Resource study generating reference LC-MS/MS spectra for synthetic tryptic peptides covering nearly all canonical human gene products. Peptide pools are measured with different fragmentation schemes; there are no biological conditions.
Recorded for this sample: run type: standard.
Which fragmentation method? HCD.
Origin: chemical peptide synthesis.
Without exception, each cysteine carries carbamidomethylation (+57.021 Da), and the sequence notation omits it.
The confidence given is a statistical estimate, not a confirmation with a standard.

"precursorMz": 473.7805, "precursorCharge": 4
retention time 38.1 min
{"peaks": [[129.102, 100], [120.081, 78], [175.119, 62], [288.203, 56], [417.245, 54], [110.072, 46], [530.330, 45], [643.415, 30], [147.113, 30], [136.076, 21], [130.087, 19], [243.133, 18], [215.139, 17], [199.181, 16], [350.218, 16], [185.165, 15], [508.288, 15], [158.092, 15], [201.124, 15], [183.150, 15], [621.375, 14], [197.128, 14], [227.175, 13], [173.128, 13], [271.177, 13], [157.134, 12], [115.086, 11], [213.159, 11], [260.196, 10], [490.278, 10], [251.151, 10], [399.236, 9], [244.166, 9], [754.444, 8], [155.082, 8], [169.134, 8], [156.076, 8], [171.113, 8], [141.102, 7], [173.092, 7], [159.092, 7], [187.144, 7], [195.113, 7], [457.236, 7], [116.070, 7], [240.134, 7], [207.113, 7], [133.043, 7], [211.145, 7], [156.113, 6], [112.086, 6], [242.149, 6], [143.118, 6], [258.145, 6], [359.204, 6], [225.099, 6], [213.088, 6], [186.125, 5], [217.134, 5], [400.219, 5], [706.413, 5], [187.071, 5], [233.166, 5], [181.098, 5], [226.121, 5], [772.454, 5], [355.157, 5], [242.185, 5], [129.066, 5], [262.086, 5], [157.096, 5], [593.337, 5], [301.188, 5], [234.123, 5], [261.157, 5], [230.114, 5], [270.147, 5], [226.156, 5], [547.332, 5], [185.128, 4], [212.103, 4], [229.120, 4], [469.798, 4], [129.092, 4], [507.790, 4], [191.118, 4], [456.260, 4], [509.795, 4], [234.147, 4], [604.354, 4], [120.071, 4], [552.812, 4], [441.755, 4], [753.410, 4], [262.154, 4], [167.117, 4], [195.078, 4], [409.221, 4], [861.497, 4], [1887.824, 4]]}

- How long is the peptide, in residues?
  Length: 17 residues.

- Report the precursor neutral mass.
  M = (m/z − 1.00728) × 4 = 1891.093 Da.

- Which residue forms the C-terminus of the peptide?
  It is arginine (R).

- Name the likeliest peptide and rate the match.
  VLHSALKATQAELLELR
ID confidence: 0.99

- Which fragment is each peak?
  175.119 (y1) | 288.203 (y2) | 417.245 (y3) | 110.072 (imm H) | 530.330 (y4) | 643.415 (y5) | 350.218 (b3) | 185.165 (a2) | 508.288 (b5) | 158.092 (y1-NH3) | 621.375 (b6) | 271.177 (y2-NH3) | 213.159 (b2) | 490.278 (b5-H2O) | 399.236 (y3-H2O) | 754.444 (y6-H2O) | 112.086 (imm R-NH3) | 400.219 (y3-NH3) | 772.454 (y6) | 301.188 (int(KAT)) | 409.221 (int(LHSA))

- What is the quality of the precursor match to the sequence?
  Calc. m/z 473.7796, error +2.0 ppm.